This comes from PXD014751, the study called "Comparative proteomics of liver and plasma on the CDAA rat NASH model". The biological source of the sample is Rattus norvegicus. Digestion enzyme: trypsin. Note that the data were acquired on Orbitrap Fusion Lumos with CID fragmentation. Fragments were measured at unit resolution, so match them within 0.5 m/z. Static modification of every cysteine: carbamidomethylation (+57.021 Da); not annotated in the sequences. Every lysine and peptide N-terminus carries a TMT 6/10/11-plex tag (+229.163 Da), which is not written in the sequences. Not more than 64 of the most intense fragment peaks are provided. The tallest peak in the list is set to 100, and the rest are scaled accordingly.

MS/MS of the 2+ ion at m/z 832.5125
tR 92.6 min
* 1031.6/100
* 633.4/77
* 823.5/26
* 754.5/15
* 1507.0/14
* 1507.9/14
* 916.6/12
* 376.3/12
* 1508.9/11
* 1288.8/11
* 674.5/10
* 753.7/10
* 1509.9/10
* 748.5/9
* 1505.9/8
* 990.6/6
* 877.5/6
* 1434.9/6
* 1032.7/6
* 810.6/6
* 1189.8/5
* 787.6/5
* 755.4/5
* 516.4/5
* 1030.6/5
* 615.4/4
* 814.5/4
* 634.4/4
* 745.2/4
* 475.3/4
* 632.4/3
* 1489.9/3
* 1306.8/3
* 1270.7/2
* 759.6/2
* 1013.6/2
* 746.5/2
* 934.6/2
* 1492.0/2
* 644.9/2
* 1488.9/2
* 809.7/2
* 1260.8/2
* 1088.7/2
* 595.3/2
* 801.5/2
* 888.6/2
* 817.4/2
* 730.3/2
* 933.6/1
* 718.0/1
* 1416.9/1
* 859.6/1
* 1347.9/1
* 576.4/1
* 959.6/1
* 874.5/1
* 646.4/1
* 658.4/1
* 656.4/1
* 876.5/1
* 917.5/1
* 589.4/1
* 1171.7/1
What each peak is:
376.3	y1
475.3	y2
576.4	y3
633.4	y4
748.5	y5
877.5	y6
990.6	y7
674.5	b2
787.6	b3
916.6	b4
1031.6	b5
516.4	b5^2
1088.7	b6
1189.8	b7
1288.8	b8
615.4	y4-H2O
1013.6	b5-H2O
1171.7	b7-H2O
1270.7	b8-H2O
759.6	a3
823.5	parent-H2O^2
634.4	y4 isotope
917.5	b4 isotope
1032.7	b5 isotope
Potential peptides:
1. SKIEDGTVK [very strong]
Modified residues: only the fixed ones
Backbone bonds with an ion: 7 of 8
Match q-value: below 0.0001
Residues the ladder does not order: S1-K2